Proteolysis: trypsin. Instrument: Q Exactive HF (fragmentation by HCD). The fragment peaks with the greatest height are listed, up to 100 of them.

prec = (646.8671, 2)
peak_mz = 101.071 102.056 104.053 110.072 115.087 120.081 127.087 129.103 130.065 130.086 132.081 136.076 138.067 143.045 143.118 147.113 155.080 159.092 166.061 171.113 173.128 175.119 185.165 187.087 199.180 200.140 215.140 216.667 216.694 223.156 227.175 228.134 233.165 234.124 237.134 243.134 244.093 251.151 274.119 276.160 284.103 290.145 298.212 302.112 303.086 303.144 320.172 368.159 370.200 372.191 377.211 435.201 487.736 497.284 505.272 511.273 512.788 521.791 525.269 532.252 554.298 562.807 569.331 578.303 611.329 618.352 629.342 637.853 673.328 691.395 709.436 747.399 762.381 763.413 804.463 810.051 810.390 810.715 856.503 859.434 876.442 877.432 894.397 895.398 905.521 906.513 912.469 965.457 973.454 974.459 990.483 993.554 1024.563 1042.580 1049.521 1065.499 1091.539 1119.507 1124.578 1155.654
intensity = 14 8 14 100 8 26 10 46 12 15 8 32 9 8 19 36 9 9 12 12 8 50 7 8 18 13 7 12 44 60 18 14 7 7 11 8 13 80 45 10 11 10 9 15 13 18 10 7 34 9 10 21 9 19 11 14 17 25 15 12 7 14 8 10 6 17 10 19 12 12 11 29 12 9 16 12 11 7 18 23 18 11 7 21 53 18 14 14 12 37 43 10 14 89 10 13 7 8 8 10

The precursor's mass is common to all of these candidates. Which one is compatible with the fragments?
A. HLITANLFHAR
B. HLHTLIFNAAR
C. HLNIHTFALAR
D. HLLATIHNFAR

B = HLHTLIFNAAR. For the b and y ions, the match counts are 5 for A, 9 for B, 5 for C and 5 for D.

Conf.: very high
Peaks accounted for: immonium H at 110.07; y9 at 1042.58; b2 at 251.15; a2 at 223.16; y8 at 905.52; y1 at 175.12; b3-H2O at 370.20; immonium F at 120.08; y9^2+ at 521.79; parent-H2O^2+ at 637.85; y9-H2O^2+ at 512.79; y7 at 804.46; y9-H2O at 1024.56; y6 at 691.40; y5 at 578.30; y10 at 1155.65; y10-H2O^2+ at 569.33